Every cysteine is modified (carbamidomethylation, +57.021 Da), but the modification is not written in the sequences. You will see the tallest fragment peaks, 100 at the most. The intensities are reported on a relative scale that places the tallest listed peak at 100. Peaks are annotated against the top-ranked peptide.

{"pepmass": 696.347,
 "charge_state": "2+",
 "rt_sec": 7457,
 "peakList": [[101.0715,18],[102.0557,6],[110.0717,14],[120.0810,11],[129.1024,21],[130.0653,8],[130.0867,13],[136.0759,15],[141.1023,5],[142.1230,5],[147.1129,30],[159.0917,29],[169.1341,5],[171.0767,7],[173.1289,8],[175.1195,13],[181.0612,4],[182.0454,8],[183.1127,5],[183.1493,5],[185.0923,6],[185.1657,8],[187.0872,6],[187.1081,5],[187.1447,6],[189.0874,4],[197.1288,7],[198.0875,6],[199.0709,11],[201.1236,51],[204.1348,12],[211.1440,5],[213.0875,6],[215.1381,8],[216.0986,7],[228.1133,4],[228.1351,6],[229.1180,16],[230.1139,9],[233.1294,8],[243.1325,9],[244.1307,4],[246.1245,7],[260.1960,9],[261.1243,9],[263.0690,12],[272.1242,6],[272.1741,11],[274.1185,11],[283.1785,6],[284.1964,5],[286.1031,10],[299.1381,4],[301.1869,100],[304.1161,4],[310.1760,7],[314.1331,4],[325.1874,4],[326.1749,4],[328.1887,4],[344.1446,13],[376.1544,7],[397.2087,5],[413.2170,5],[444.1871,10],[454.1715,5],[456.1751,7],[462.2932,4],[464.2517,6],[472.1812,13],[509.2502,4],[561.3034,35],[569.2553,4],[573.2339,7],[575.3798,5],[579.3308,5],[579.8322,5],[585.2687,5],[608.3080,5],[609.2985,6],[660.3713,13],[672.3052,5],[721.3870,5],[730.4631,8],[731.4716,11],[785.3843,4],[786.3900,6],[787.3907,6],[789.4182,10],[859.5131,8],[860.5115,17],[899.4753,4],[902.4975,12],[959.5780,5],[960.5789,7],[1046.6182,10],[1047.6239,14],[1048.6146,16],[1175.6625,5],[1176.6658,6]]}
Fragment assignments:
y1 147.1129
y2 204.1348
y3 301.1869
y4 464.2517
y5 561.3034
y6 660.3713
y7 789.4182
y8 902.4975
b3 304.1161
y1-18 129.1024
y1-17 130.0867
y2-17 187.1081
y3-18 283.1785
b2-18 199.0709
b3-18 286.1031
b4-18 472.1812
b5-18 585.2687
a1 102.0557
a2 189.0874
imm Y 136.0759
imm W 159.0917
Peptide matches:
1. ESSWLEVPYPGK, 0.99
Modified residues: none
Calculated monoisotopic mass: 1390.6769 Da
Matched intensity: 37%
Backbone bonds with an ion: 9 of 11
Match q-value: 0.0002
From protein: Solute carrier family 23 member 2 (C51E3.6, Q18771)
Residues: 276-287
Probably mixed in: DLDM[Oxidation]LLM[Oxidation]QSYK (2+), giving b2 229.1180, y2 310.1760, b3 344.1446, y3 397.2087, y5 672.3052, y6 785.3843

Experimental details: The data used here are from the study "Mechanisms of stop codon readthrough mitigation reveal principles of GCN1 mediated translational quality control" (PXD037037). The study covers Caenorhabditis elegans and Homo sapiens. The digest was prepared with trypsin. Mass spectrometer Q Exactive HF, fragmentation HCD.